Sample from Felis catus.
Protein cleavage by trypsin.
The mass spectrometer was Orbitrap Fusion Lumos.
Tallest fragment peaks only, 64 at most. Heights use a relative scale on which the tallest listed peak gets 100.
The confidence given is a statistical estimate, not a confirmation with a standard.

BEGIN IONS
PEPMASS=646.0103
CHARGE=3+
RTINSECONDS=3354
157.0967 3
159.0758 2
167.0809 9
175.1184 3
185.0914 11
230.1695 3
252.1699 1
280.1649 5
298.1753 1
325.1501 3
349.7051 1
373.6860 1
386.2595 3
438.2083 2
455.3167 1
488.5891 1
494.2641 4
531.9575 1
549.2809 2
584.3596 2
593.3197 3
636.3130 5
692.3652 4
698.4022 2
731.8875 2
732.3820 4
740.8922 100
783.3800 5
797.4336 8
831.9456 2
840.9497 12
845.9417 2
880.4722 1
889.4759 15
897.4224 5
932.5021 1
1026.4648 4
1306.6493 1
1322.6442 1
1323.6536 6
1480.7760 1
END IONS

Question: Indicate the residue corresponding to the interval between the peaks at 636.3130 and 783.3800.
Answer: The separation is 147.0670, consistent with phenylalanine (F) at residue mass 147.0684.

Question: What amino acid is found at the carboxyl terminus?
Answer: It is arginine (R).

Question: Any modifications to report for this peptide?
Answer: Yes, modified as follows: a TMT 6/10/11-plex tag on K7 and carbamidomethylation on C12.

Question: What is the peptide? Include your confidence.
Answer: SAPSIPK[+229.1629]ENFSC[+57.0215]LTR
How sure: 99%
Alternatives: n/a

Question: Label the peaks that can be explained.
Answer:
175.1184 → y1+ +R
549.2809 → y4+ +C[+57.0215]LT
636.3130 → y5+ +S
783.3800 → y6+ +F
897.4224 → y7+ +N
1026.4648 → y8+ +E
692.3652 → y9++ +K[+229.1629]
1480.7760 → y10+ +P
740.8922 → y10++
797.4336 → y11++ +I
840.9497 → y12++ +S
889.4759 → y13++ +P
593.3197 → y13+++
159.0758 → b2+ +SA
731.8875 → y10-H2O++
732.3820 → y10-NH3++
831.9456 → y12-H2O++
880.4722 → y13-H2O++
325.1501 → b4-H2O+
157.0967 → internal-PS-CO
167.0809 → internal-PS-H2O
185.0914 → internal-PS
280.1649 → internal-PSI-H2O
298.1753 → internal-PSI
455.3167 → internal-PK[+229.1629]
584.3596 → internal-PK[+229.1629]E
698.4022 → internal-PK[+229.1629]EN
932.5021 → internal-PK[+229.1629]ENFS
230.1695 → cleaved tag